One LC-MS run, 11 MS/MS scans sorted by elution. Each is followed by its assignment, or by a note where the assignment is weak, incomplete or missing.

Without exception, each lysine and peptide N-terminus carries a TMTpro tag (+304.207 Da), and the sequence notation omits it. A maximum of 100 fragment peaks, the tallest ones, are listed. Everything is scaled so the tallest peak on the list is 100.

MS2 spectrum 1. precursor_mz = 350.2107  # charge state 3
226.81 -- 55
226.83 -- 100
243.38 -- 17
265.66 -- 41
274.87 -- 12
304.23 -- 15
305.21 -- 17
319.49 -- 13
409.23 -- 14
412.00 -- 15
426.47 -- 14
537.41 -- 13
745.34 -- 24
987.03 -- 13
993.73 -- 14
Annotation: -
Possible peptides: not identified

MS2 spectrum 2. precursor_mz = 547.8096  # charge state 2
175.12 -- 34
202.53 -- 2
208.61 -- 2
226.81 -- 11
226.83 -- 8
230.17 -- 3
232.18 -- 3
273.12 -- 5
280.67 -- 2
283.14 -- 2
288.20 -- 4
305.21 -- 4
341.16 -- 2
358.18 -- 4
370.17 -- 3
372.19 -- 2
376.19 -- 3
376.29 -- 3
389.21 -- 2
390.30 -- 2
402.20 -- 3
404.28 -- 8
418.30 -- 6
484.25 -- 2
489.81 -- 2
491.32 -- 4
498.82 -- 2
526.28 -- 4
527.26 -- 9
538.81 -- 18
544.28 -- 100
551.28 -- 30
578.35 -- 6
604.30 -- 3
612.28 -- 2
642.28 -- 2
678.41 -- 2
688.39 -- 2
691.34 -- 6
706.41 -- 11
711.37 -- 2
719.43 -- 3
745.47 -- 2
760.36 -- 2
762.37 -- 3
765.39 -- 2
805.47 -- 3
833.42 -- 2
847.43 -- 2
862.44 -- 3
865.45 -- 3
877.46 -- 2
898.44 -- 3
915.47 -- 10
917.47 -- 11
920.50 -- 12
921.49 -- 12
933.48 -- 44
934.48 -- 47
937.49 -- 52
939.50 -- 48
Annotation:
- 175.12: y1
- 389.21: y3
- 604.30: y5
- 691.34: y6
- 404.28: b1
- 491.32: b2
- 578.35: b3
- 706.41: b4
- 805.47: b5
- 920.50: b6
- 273.12: y2-NH3
- 372.19: y3-NH3
- 688.39: b4-H2O
- 376.29: a1
- 678.41: a4
- 538.81: p-H2O^2
- 402.20: int SSQV
- 305.21: cleaved tag
Possible peptides:
- VSSQVDR (likely)

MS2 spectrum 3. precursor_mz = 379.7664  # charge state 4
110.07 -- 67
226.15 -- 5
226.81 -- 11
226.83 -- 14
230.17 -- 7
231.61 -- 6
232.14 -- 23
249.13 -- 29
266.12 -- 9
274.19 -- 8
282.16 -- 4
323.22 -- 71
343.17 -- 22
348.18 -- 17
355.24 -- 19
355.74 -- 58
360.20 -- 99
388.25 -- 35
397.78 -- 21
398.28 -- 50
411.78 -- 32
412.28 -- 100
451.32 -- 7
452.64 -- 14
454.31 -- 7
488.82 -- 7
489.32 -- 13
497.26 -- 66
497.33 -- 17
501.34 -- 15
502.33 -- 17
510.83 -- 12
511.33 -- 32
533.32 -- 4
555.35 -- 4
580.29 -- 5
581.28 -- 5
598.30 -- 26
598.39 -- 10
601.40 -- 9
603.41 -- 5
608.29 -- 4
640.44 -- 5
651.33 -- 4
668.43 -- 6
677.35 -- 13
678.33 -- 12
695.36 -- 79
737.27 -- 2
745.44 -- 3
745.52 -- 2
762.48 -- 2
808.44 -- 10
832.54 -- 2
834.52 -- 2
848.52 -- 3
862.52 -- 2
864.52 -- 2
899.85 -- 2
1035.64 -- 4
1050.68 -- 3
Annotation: -
Possible peptides: no peptide assigned

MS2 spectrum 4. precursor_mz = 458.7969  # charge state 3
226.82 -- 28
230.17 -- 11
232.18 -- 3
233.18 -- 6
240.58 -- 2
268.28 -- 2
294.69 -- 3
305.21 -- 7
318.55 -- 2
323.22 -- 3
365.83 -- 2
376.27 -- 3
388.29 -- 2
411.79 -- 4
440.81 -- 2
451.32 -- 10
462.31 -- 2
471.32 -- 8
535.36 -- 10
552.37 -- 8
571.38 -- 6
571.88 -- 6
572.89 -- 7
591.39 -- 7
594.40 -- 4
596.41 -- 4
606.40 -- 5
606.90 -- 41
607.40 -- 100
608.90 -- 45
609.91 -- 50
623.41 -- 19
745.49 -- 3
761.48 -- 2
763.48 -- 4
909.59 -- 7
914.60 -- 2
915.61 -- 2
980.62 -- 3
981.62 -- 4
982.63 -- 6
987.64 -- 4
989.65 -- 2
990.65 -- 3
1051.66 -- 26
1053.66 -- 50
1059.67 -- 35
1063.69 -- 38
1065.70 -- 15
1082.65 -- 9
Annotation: -
Possible peptides: unidentified

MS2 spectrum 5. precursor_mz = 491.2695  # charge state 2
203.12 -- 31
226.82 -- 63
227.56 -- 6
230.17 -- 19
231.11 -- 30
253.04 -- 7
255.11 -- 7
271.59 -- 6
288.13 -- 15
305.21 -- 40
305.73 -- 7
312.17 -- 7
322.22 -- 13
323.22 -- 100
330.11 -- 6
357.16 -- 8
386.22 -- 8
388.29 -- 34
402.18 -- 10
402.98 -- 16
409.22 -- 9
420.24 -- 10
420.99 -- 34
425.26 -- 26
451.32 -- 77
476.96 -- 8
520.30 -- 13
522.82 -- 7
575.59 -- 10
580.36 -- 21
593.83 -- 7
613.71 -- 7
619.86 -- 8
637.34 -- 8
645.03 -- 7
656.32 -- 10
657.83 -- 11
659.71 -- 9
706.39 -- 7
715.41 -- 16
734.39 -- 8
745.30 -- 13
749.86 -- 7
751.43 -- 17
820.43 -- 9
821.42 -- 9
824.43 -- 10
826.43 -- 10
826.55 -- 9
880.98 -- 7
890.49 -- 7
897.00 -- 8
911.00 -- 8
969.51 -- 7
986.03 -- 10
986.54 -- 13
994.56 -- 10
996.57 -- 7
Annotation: -
Possible peptides: unknown

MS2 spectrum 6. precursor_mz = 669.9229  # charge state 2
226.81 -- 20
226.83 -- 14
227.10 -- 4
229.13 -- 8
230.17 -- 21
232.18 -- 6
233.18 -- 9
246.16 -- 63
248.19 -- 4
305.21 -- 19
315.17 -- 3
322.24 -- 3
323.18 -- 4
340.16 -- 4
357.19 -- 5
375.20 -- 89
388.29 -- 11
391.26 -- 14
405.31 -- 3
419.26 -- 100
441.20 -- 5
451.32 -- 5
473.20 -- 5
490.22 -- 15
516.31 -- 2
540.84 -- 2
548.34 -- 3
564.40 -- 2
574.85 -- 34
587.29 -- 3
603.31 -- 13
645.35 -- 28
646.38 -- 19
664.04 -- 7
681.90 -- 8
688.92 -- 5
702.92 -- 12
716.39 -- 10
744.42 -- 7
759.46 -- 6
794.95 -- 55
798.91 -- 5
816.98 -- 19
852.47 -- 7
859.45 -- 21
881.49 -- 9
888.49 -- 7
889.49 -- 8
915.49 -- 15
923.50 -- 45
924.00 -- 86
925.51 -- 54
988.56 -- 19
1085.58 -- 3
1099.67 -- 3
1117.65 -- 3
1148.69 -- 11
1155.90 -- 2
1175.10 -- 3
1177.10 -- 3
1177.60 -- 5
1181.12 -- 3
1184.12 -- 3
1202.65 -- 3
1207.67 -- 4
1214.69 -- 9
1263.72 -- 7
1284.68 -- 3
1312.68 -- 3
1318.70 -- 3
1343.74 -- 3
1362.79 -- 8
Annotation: -
Possible peptides: unidentified
Several fragments fit a peptide of similar m/z: NPEVDKLIDEAR (3+), giving y2 246.16, y3 375.20, y4 490.22, b2 516.31, y5 603.31, b3 645.35, b4 744.42, b5 859.45, y7 1148.69, y8 1263.72, y9 1362.79

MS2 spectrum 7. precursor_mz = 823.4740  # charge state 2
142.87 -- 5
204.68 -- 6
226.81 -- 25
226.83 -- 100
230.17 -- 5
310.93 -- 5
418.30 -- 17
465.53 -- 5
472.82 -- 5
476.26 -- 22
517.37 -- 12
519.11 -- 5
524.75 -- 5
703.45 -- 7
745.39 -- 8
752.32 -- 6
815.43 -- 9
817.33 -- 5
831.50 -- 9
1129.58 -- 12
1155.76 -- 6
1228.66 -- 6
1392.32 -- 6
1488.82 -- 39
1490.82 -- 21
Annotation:
- 476.26: y4
- 815.43: y7
- 1129.58: y9
- 1228.66: y10
- 418.30: b1
- 517.37: b2
- 703.45: b3
- 831.50: b4
Possible peptides:
- LVWQPLEPGFR (very likely)
Formula: C73[13C]7H121N17[15N]2O18
Precursor error: +1.3 ppm
Share of listed intensity explained: 27%
Source protein: Uncharacterized protein (Bd0768, Q6MPS4)
Taxon: Bdellovibrio bacteriovorus
Stretches of unproven order: P5-E7, P8-R11

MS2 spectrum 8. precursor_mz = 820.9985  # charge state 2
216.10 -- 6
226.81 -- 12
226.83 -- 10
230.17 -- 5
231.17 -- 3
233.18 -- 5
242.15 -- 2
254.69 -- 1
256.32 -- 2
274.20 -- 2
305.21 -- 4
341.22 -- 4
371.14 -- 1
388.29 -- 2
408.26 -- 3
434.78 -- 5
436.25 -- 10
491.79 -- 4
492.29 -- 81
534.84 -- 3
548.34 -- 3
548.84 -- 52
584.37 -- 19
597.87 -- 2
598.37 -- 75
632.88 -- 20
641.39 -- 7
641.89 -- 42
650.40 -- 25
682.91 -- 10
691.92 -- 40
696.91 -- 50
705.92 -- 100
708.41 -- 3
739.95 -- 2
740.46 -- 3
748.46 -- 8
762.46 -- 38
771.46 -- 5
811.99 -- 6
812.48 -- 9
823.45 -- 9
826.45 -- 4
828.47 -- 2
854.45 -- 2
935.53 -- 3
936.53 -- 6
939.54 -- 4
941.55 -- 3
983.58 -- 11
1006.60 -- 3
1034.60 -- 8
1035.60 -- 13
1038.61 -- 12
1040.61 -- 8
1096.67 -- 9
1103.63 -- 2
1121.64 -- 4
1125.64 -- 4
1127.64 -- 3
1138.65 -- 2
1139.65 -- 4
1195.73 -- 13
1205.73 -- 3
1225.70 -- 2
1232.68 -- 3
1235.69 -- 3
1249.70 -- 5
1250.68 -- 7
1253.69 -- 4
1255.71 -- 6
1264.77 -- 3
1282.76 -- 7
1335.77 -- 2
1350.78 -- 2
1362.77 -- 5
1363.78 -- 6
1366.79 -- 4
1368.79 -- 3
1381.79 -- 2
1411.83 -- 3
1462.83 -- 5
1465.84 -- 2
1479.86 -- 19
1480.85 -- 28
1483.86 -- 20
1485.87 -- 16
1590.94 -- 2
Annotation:
- 231.17: y2
- 1205.73: y8
- 436.25: b1
- 983.58: b3
- 1096.67: b4
- 548.84: b4^2
- 1195.73: b5
- 598.37: b5^2
- 1282.76: b6
- 641.89: b6^2
- 705.92: b7^2
- 762.46: b8^2
- 341.22: y3-H2O
- 641.39: y6-NH3
- 1264.77: b6-H2O
- 632.88: b6-H2O^2
- 696.91: b7-H2O^2
- 408.26: a1
- 811.99: p-H2O^2
- 812.48: p-NH3^2
- 216.10: int SQ
- 242.15: int QL
- 548.34: int KD
- 305.21: cleaved tag
Possible peptides:
- MKDLVSQLV (very likely)
Formula: C61[13C]14H131N13[15N]4O20S
Precursor error: -0.2 ppm
Share of listed intensity explained: 49%
Source protein: Aspartate aminotransferase (aspC, Q6MQ59)
Taxon: Bdellovibrio bacteriovorus
Stretches of unproven order: K2-D3

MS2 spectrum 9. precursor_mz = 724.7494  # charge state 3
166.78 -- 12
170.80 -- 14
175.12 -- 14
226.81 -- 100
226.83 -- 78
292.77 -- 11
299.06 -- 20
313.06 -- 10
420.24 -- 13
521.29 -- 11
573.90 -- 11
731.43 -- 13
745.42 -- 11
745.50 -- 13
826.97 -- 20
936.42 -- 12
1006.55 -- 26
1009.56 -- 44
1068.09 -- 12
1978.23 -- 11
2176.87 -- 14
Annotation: -
Possible peptides: no confident match

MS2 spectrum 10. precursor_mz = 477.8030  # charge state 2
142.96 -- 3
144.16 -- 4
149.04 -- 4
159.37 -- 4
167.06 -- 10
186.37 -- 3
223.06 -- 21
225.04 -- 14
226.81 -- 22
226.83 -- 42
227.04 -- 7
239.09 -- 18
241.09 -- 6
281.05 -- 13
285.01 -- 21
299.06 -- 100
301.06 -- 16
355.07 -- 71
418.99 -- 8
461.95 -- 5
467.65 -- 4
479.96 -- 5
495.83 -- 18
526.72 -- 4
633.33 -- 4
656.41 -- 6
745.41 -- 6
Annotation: -
Possible peptides: not identified

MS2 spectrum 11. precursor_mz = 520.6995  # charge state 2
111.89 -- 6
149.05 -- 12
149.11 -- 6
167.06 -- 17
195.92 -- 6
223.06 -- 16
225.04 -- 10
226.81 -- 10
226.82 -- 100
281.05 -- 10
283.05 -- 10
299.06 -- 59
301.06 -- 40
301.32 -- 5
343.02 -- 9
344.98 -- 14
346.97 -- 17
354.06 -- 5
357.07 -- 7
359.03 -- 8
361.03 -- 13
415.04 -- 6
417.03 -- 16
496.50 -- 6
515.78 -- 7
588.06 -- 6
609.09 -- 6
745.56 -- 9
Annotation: -
Possible peptides: unknown

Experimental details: Source organism: Bdellovibrio bacteriovorus HD100. Sample details: strain: HD100 and K-12 MG1655; material: cell pellet; genotype: wild type; medium: Ca/HEPES buffer. Digested with trypsin. Acquired on Orbitrap Fusion Lumos.